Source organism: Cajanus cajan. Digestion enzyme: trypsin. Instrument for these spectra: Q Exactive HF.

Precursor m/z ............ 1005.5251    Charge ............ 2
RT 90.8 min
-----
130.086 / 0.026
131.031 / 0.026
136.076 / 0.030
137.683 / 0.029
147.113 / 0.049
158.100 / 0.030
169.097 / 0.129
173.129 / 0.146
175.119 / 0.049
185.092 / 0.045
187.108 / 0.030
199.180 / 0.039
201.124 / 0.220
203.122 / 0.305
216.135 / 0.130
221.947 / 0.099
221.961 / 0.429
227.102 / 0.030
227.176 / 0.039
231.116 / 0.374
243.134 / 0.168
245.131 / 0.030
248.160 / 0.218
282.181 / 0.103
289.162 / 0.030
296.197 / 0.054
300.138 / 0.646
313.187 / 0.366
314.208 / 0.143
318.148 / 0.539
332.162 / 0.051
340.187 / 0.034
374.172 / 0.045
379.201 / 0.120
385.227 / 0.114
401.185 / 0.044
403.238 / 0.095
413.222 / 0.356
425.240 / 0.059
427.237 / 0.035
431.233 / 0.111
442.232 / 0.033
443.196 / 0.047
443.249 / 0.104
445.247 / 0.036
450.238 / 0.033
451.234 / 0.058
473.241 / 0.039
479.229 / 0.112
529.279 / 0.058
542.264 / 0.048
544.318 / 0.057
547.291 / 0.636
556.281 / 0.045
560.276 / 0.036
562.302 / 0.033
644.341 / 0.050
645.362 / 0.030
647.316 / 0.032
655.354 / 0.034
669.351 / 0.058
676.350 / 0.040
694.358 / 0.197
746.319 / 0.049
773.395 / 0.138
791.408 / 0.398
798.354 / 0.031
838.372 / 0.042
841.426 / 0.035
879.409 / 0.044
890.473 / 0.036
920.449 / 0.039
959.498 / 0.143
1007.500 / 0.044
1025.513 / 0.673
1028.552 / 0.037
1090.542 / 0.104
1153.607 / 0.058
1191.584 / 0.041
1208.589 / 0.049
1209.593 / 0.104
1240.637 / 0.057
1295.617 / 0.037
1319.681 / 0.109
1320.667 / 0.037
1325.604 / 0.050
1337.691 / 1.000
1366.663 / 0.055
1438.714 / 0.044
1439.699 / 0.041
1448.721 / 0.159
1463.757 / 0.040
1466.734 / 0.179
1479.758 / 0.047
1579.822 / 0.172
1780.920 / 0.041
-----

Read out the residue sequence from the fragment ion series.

The 2+ precursor ion, m/z 1005.5251, has neutral mass 2009.036 Da.

From a start of water plus a proton (19.018), the y ions read from the C-terminal end:
y1 147.113: +128.095 = K
y2 248.160: +101.047 = T
y3 379.201: +131.041 = M
y4 450.238: +71.037 = A
y5 547.291: +97.053 = P
y6 694.358: +147.067 = F
y7 841.426: +147.068 = F
y9 1025.513: +184.087 = a gap consistent with P + S
y10 1153.607: +128.094 = K
y11 1240.637: +87.030 = S
y12 1337.691: +97.054 = P
y13 1466.734: +129.043 = E
y14 1579.822: +113.088 = L/I
Last y ion to whole peptide (MH+): 430.22 = an unresolved gap

From the N-terminus, the b series, with one proton (1.007) as its origin:
b2 231.116: +230.109 = a gap consistent with E + T, or M + V
b3 318.148: +87.032 = S
b4 431.233: +113.085 = L/I
b5 544.318: +113.085 = L/I
b? 1463.757: +919.439 = an unresolved gap

These steps get as far as [230.109 Da]SLLEPSK[184.087 Da]FFPAMTK, leaving the gaps open. Leu and Ile weigh the same, so both are written L.

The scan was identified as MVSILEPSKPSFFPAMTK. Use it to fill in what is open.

Gap 230.109 -> MV (230.109)
Gap 184.087 -> PS (184.085)
The whole peptide comes to 2009.037 Da, against 2009.036 measured.

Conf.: 0.99
Fragment ions: [(1337.691, "y12"), (1025.513, "y9"), (300.138, "b3-H2O"), (547.291, "y5"), (318.148, "b3"), (231.116, "b2"), (313.187, "int PSK"), (413.222, "b4-H2O"), (203.122, "a2"), (201.124, "int SI"), (248.160, "y2"), (694.358, "y6"), (1466.734, "y13"), (1579.822, "y14"), (243.134, "int LE"), (1448.721, "y13-H2O"), (173.129, "int SI-CO"), (314.208, "int SIL"), (216.135, "int SK"), (169.097, "int PA"), (379.201, "y3"), (479.229, "int PSFF"), (431.233, "b4"), (1319.681, "y12-H2O"), (443.249, "int SILE"), (403.238, "a4"), (1153.607, "y10"), (529.279, "y5-H2O"), (669.351, "y12++"), (544.318, "b5"), (1240.637, "y11"), (296.197, "int SIL-H2O"), (332.162, "int PSF"), (644.341, "int PSKPSF"), (147.113, "y1"), (185.092, "int PS"), (1007.500, "y9-H2O"), (401.185, "int PAMT"), (676.350, "y6-H2O"), (1463.757, "b13"), (199.180, "int IL-CO"), (227.176, "int IL"), (1320.667, "y12-NH3"), (890.473, "y16++"), (841.426, "y7"), (655.354, "b6-H2O"), (340.187, "int LEP"), (450.238, "y4"), (442.232, "int EPSK"), (647.316, "int PSFFPA"), (227.102, "int EP"), (187.108, "int VS"), (130.086, "y1-NH3")]